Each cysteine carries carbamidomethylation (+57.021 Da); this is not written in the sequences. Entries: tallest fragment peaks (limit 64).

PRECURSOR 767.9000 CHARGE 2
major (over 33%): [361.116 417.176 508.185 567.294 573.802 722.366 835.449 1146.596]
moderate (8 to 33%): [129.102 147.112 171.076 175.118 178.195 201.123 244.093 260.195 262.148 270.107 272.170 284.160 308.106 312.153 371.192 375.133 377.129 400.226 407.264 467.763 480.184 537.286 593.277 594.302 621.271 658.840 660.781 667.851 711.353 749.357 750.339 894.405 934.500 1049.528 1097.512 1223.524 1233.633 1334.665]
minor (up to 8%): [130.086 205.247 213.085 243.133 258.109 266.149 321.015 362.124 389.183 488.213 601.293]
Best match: LSTSPDVIQGHQPR
Match probability: 99%
Mass error: -2.9 ppm
Explained intensity: 43%
Bond coverage: 12 of 13
Protein: Ubiquitin-conjugating enzyme E2 J1 (UBE2J1, Q9Y385)
Residues: 265-278
Identified fragments: {"y1": 175.118, "b2": 201.123, "PD internal": 213.085, "y2": 272.170, "b3-H2O": 284.160, "PDV internal": 312.153, "b4-H2O": 371.192, "y3": 400.226, "y8²⁺": 467.763, "y4": 537.286, "y10²⁺": 573.802, "y5": 594.302, "y12-H2O²⁺": 658.840, "y13²⁺": 711.353, "y6": 722.366, "y7": 835.449, "y10": 1146.596, "y11": 1233.633, "y12": 1334.665}

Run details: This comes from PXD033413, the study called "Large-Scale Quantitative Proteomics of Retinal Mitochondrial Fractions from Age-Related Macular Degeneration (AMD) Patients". This one is from Homo sapiens. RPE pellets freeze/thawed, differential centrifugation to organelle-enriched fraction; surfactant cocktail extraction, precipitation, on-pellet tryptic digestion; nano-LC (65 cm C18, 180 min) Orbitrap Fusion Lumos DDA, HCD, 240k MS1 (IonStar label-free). Sample details: material: retinal pigment epithelium, organelle-enriched fraction; clinical group: no AMD (Minnesota Grading System stage 1). The digesting enzyme was trypsin. Instrument of acquisition: Orbitrap Fusion Lumos.